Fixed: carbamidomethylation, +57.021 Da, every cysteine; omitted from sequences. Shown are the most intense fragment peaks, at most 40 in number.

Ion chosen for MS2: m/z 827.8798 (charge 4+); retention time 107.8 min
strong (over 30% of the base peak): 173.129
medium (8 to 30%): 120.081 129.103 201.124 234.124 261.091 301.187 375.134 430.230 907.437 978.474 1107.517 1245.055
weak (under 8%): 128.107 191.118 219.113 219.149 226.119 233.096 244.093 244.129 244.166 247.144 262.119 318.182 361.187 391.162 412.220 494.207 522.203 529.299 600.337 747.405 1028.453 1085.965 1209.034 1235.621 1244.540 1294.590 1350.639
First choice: TVMENFVAFVDKCCAADDKEACFAVEGPK [0.99]
Modifications: only the fixed ones
Share of listed intensity explained: 91%
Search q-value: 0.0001
Source protein: Albumin (ALB, P02769)
Residues: 569-597
Measured neutral mass: 3307.490 Da
Residues whose order the peaks leave open: T1-V2, M3-A8, F9-V10, K12-D17, P28-K29
Annotated peaks: 244.166 y2 | 301.187 y3 | 430.230 y4 | 529.299 y5 | 600.337 y6 | 747.405 y7 | 907.437 y8 | 978.474 y9 | 1107.517 y10 | 1235.621 y11 | 1350.639 y12 | 1028.453 y18^2 | 1085.965 y19^2 | 1209.034 y21^2 | 201.124 b2 | 129.103 y1-H2O | 412.220 y4-H2O | 173.129 a2 | 191.118 AF-CO internal | 219.113 AF internal | 219.149 FV-CO internal | 233.096 ME-CO internal | 234.124 NF-CO internal | 244.093 EN internal | 244.129 DK internal | 247.144 FV internal | 261.091 ME internal | 262.119 NF internal | 318.182 FVA internal | 361.187 NFV internal | 375.134 MEN internal | 391.162 ENF internal | 522.203 MENF internal | 120.081 imm(F)

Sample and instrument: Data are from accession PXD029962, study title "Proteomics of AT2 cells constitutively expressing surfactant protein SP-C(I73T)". In terms of species, the sample is from Mus musculus. Proteomic comparison of isolated lung alveolar type 2 cells from postnatal day 21 mice. Mice carry the surfactant protein C I73T knock-in mutation, with or without AT2-specific Emc3 deletion, and are compared with controls. The aim is to see how Emc3 loss changes the proteome altered by the mutation. Experimental condition: strain: C57BL/6J; material: isolated lung alveolar type 2 cells; genotype: Sftpc I73T knock-in (I73T/CreERT). The protease here was trypsin. For these measurements the instrument was Q Exactive HF and fragmentation was done by HCD.